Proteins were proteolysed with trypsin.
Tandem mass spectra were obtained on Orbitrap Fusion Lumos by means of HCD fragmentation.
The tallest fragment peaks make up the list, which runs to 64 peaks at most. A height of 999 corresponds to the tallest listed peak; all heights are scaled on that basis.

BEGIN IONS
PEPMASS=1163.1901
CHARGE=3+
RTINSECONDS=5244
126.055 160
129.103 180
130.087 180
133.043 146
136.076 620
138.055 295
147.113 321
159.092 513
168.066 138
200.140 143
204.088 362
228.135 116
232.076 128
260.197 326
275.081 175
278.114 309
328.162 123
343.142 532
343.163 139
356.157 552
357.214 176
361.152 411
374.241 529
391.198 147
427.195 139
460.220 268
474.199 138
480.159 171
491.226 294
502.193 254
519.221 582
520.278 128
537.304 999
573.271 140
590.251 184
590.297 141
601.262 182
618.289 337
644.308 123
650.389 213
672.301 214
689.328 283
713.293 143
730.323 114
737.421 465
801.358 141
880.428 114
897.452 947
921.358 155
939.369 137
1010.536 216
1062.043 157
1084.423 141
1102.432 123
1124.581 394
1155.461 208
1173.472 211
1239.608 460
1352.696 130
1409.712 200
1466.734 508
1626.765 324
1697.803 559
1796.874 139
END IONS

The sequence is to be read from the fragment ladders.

The precursor is at m/z 1163.1901, its charge is 3+, and its neutral mass is 3486.548 Da.

y ions read from the C-terminal end; the starting point is water plus a proton (19.018):
y1 147.113: +128.095 = K
y2 260.197: +113.084 = L/I
y3 374.241: +114.044 = N
y4 537.304: +163.063 = Y
y5 650.389: +113.085 = L/I
y6 737.421: +87.032 = S
y7 897.452: +160.031 = C(+57.02)
y8 1010.536: +113.084 = L/I
y9 1124.581: +114.045 = N
y10 1239.608: +115.027 = D
y11 1352.696: +113.088 = L/I
y12 1409.712: +57.016 = G
y13 1466.734: +57.022 = G
y14 1626.765: +160.031 = C(+57.02)
y15 1697.803: +71.038 = A
y16 1796.874: +99.071 = V
Step from the last y ion to MH+: 1690.68 = a gap that this step does not resolve

The b series is read from the N-terminus and starts from a proton (1.007):
b? 361.152: +360.145 = a gap that this step does not resolve
b? 460.220: +99.068 = V
b? 939.369: +479.149 = a gap that this step does not resolve
b? 1102.432: +163.063 = Y
b? 1173.472: +71.040 = A

Given the precursor mass, the b ion at 1173.472 and the y ion at 1796.874 break bonds that are 518.22 apart: a gap that this step does not resolve

That gives <360.145>V<479.149>YA<518.22>VAC[Carbamidomethyl]GGLDNLC[Carbamidomethyl]SLYNLK; these steps do not settle the rest. Each L may be isoleucine.

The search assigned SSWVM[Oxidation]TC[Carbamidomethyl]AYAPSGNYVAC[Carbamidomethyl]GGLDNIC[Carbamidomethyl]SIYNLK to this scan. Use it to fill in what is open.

SSW weighs 360.143, for the gap of 360.145.
M[Oxidation]TC[Carbamidomethyl]A weighs 479.151, for the gap of 479.149.
PSGNY weighs 518.213, for the gap of 518.22.
The whole peptide comes to 3486.535 Da, against 3486.548 measured.

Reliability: 99%
Peak annotations:
129.103 → y1-H2O
130.087 → y1-NH3
133.043 → imm C(cam)
136.076 → imm Y
147.113 → y1
159.092 → imm W
200.140 → NI-CO internal
228.135 → NI internal
232.076 → C[Carbamidomethyl]A internal
260.197 → y2
275.081 → C[Carbamidomethyl]GG internal
278.114 → NY internal
343.142 → b3-H2O
343.163 → LDN internal
356.157 → PSGN internal
357.214 → y3-NH3
361.152 → b3
374.241 → y3
391.198 → IYN internal
460.220 → b4
480.159 → M[Oxidation]TC[Carbamidomethyl]A internal
519.221 → PSGNY internal
520.278 → y4-NH3
537.304 → y4
618.289 → PSGNYV internal
644.308 → b6-CH4SO
650.389 → y5
737.421 → y6
880.428 → y7-NH3
897.452 → y7
921.358 → b8-H2O
939.369 → b8
1010.536 → y8
1084.423 → b9-H2O
1102.432 → b9
1124.581 → y9
1155.461 → b10-H2O
1173.472 → b10
1239.608 → y10
1352.696 → y11
1409.712 → y12
1466.734 → y13
1626.765 → y14
1697.803 → y15
1796.874 → y16